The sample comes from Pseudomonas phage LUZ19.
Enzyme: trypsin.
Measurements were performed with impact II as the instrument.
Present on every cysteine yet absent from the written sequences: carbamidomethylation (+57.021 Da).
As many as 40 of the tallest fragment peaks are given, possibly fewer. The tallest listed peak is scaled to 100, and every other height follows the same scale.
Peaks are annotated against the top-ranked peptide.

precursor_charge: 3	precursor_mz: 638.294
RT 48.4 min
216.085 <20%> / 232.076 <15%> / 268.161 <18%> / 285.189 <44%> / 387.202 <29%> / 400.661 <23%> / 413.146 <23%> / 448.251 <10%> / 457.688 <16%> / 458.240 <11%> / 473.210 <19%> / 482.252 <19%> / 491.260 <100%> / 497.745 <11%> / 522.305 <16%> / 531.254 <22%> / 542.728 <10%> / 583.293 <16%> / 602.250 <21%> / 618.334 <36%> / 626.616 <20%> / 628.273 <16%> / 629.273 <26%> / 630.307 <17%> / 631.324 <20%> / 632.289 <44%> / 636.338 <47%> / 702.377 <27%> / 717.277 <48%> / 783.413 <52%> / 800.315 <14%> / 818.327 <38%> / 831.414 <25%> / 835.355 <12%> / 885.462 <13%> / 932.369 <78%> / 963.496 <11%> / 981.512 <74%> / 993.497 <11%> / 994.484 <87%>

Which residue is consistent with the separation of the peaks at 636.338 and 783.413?
Here the gap is 147.075, a match for phenylalanine (F) with its residue mass of 147.068.

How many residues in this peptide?
Peptide length = 17 residues.

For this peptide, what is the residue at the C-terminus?
Arginine, R.

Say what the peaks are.
y4 522.31; y5 636.34; y6 783.41; y8 981.51; y8 2+ 491.26; b5 473.21; b6 602.25; b7 717.28; b8 818.33; b9 932.37; y5-H2O 618.33; y8-H2O 963.50; y8-H2O 2+ 482.25; b8-H2O 800.32; b8-H2O 2+ 400.66; b9-H2O 2+ 457.69; prec-H2O 3+ 632.29

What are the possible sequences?
RGSGDEDTNPTFNFVTR - very strong, 99%

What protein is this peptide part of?
Tail tubular protein B (gp34, A9J7C0), residues 372 to 388.

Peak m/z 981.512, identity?
m/z: 981.512 | Ion: y8 | Description: the last 8 residues (PTFNFVTR), charge 1+

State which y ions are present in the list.
y4, y5, y6 and y8.

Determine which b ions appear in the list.
b5, b6, b7, b8 and b9.